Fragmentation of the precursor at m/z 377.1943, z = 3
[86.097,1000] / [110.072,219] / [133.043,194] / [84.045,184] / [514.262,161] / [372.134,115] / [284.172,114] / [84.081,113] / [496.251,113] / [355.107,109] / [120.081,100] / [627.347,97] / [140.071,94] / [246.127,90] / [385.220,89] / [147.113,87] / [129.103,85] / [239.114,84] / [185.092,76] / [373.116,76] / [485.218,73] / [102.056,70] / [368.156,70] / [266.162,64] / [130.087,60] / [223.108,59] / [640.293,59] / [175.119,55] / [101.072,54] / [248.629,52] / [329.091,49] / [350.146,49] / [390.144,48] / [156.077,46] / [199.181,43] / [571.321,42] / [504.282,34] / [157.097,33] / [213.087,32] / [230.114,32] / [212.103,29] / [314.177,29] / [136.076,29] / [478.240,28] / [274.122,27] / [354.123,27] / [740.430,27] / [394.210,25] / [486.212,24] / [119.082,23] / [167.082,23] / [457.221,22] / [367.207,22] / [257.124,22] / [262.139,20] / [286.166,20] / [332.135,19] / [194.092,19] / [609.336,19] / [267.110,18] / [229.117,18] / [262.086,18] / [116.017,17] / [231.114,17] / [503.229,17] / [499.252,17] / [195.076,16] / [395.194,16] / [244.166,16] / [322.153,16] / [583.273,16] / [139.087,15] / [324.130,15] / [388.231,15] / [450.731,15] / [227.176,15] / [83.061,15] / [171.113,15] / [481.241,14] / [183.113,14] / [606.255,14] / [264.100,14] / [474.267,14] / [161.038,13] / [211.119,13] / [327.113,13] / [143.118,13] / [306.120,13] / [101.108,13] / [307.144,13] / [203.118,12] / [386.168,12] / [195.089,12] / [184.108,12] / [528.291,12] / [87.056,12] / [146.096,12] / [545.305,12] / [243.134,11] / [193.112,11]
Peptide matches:
- QTC[Carbamidomethyl]LIETHK	very strong
Chemical formula: C47H80N14O16S
Precursor mass error: +1.2 ppm
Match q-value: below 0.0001
Order taken from the database: Q1-T2
Ion assignments: imm(E-H2O) at 84.045 | imm(K-NH3) at 84.081 | imm(L/I) at 86.097 | a1 at 101.072 | imm(K) at 101.108 | imm(E) at 102.056 | imm(H) at 110.072 | y1-H2O at 129.103 | y1-NH3 at 130.087 | imm(C(cam)) at 133.043 | y1 at 147.113 | y3-H2O^2+ at 184.108 | y3^2+ at 193.112 | internal-LI-CO at 199.181 | internal-TH-CO at 211.119 | b2-H2O at 212.103 | b2-NH3 at 213.087 | internal-LI at 227.176 | b2 at 230.114 | internal-TH at 239.114 | internal-IE at 243.134 | internal-C[Carbamidomethyl]L-CO at 246.127 | y4-H2O^2+ at 248.629 | internal-TC[Carbamidomethyl] at 262.086 | y2-H2O at 266.162 | internal-C[Carbamidomethyl]L at 274.122 | y2 at 284.172 | y5^2+ at 314.177 | internal-ETH-H2O at 350.146 | y3-H2O at 367.207 | internal-ETH at 368.156 | b3-H2O at 372.134 | b3-NH3 at 373.116 | y3 at 385.220 | b3 at 390.144 | y7^2+ at 450.731 | internal-IETH at 481.241 | b4-H2O at 485.218 | y4-H2O at 496.251 | b4 at 503.229 | y4 at 514.262 | y5-H2O at 609.336 | y5 at 627.347 | y6 at 740.430

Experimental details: Protease for the digest: trypsin. Peptides were fragmented with HCD.